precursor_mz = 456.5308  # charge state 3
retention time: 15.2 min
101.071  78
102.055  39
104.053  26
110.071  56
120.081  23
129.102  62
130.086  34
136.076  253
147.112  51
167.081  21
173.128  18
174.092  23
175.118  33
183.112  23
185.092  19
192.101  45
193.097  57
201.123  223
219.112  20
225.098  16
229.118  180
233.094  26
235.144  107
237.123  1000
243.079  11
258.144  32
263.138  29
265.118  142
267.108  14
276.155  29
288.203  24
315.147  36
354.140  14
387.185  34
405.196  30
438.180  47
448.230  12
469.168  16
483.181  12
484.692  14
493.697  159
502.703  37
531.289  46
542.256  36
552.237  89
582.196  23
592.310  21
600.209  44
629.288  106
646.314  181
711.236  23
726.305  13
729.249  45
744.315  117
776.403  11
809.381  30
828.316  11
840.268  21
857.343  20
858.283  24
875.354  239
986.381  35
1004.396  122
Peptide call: TYVEMDSHEEK 99%
Monoisotopic mass: 1366.5711 Da | Mass error: -0.4 ppm | Bond coverage: 9 of 10 | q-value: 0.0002 | Neutral mass: 1366.571 Da | Residues whose order the peaks leave open: T1-Y2
Peak identities:
- 147.112: y1
- 276.155: y2
- 405.196: y3
- 542.256: y4
- 629.288: y5
- 315.147: y5(2+)
- 744.315: y6
- 875.354: y7
- 438.180: y7(2+)
- 1004.396: y8
- 502.703: y8(2+)
- 552.237: y9(2+)
- 265.118: b2
- 129.102: y1-18
- 130.086: y1-17
- 258.144: y2-18
- 387.185: y3-18
- 726.305: y6-18
- 857.343: y7-18
- 986.381: y8-18
- 493.697: y8-18(2+)
- 237.123: a2
- 201.123: int VE-28
- 225.098: int SH
- 229.118: int VE
- 235.144: int YV-28
- 263.138: int YV
- 267.108: int HE
- 354.140: int SHE
- 469.168: int DSHE
- 483.181: int SHEE
- 102.055: immonium E
- 104.053: immonium M
- 110.071: immonium H
- 136.076: immonium Y

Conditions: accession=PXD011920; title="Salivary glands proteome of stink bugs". The sample: material: salivary glands (mature females); extract: soluble protein, trypsin digest. The sample was digested using trypsin. Data acquired on Q Exactive Plus.